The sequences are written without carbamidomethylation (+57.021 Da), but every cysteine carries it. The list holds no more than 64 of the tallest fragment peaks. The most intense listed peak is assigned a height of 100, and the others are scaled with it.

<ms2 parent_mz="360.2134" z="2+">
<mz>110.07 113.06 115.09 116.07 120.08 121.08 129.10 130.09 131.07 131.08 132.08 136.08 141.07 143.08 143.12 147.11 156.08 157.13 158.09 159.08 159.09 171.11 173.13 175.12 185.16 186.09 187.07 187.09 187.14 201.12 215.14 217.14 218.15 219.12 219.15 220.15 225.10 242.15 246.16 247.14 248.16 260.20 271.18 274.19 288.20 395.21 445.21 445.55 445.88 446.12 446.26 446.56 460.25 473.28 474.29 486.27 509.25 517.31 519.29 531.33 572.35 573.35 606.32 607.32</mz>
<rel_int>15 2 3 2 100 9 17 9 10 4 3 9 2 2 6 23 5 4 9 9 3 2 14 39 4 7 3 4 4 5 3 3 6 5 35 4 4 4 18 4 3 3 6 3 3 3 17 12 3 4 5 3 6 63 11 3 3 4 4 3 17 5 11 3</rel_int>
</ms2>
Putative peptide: M(+15.99)VGGVLK (95%)
Chemical formula: C31H58N8O9S
Intensity explained: 45%
Stretches of unproven order: G3-V5
Ion assignments:
m/z 120.08: a1
m/z 473.28: y5
m/z 219.15: a2
m/z 147.11: y1
m/z 572.35: y6
m/z 129.10: y1-H2O
m/z 474.29: y5 isotope
m/z 460.25: b5
m/z 260.20: y2

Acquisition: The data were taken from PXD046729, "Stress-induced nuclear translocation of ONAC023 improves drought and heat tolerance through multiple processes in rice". The sample was obtained from Oryza sativa. The study asks how the rice NAC transcription factor ONAC023 is moved into the nucleus under drought and heat stress. Anti-FLAG immunoprecipitation followed by mass spectrometry was done on seedlings of a line overexpressing FLAG-tagged ONAC023 and on wild-type seedlings, after drought or heat stress, in two repeats, to find interacting proteins. Recorded for this sample: strain: Zhonghua 11 (japonica); material: seedlings; extract: anti-FLAG immunoprecipitation, in-gel trypsin digest. Spectra from LTQ Orbitrap Velos. Fragment m/z values are accurate only to about 0.5.